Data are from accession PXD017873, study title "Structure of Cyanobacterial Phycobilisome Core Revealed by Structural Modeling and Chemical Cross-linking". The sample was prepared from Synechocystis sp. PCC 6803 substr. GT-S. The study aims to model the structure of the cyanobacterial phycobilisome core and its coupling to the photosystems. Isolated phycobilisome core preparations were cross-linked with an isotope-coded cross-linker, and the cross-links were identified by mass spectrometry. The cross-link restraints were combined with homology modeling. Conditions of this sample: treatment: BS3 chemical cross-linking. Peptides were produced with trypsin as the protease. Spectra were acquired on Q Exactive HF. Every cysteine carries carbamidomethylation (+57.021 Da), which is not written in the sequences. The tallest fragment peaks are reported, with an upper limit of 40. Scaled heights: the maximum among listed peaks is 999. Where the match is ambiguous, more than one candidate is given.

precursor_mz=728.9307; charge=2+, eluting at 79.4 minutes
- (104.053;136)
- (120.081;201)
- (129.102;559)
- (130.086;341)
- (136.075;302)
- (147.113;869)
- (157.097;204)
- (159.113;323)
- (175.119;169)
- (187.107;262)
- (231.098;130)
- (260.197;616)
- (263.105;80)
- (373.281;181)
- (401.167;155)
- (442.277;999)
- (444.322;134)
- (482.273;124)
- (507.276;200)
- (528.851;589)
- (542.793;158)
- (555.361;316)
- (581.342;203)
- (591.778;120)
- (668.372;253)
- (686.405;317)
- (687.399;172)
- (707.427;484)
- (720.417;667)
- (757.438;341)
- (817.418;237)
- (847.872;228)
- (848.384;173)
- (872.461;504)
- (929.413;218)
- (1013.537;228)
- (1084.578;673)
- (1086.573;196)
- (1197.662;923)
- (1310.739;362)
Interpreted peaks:
1197.662,b10
147.113,y1
1084.578,b9
720.417,prec-NH3++
260.197,y2
528.851,y9++
129.102,a1
1310.739,b11
130.086,y1-NH3
817.418,b6
1013.537,b8
157.097,b1
120.081,imm. F
507.276,b8++
373.281,y3
542.793,b9++
401.167,b3
444.322,y4
Leading candidate: (+43.01)-LEDIRFPVALIK, 0.90
Mass error: +1.3 ppm | Bonds covered: 7 of 11 | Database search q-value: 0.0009 | Order not fixed by the main ion series: E2-D3, I4-F6, P7-V8